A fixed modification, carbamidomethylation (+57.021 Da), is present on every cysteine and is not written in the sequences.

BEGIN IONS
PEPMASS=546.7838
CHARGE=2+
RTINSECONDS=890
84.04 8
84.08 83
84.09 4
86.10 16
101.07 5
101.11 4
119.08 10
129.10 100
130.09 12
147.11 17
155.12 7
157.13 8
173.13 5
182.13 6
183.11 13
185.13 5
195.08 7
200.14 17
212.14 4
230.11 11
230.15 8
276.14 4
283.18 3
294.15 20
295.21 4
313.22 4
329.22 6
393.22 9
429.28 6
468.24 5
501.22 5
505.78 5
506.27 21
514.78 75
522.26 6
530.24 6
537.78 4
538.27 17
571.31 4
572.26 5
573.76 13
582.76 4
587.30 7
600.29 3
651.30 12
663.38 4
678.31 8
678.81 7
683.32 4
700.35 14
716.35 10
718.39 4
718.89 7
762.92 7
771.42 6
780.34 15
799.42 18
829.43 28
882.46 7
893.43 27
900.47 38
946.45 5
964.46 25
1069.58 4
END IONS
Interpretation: KALEEEVM(ox)K (99%)
Mods: oxidation on M8 | Chemical formula: C46H81N11O17S | Theoretical neutral mass: 1091.5533 Da | Precursor mass error: -0.2 ppm | Source protein: AtTam37 zinc finger domain-containing protein (KIW84_056790, A0A9D4WZA6) | Organism: Pisum sativum | Observed mass: 1091.553 Da | Residues whose order the peaks leave open: none
Annotation:
147.11  y1
294.15  y2
393.22  y3
522.26  y4
651.30  y5
780.34  y6
893.43  y7
964.46  y8
200.14  b2
313.22  b3
571.31  b5
700.35  b6
799.42  b7
946.45  b8
129.10  y1-H2O
130.09  y1-NH3
230.15  y2-CH4SO
276.14  y2-H2O
329.22  y3-CH4SO
587.30  y5-CH4SO
716.35  y6-CH4SO
829.43  y7-CH4SO
900.47  y8-CH4SO
182.13  b2-H2O
183.11  b2-NH3
295.21  b3-H2O
683.32  b6-NH3
882.46  b8-CH4SO
101.11  a1
771.42  a7
514.78  precursor-CH4SO++
537.78  precursor-H2O++
538.27  precursor-NH3++
501.22  int(LEEE)
84.04  imm. E-H2O
84.08  imm. K-NH3
86.10  imm. L/I

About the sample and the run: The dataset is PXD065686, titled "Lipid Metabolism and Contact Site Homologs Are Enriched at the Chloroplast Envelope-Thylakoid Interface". Source species: Lathyrus oleraceus. Sample conditions: material: chloroplast membrane fraction; extract: sucrose gradient membrane fraction, in-gel tryptic digest. Proteolysis: trypsin. Note that the instrument was Orbitrap Eclipse.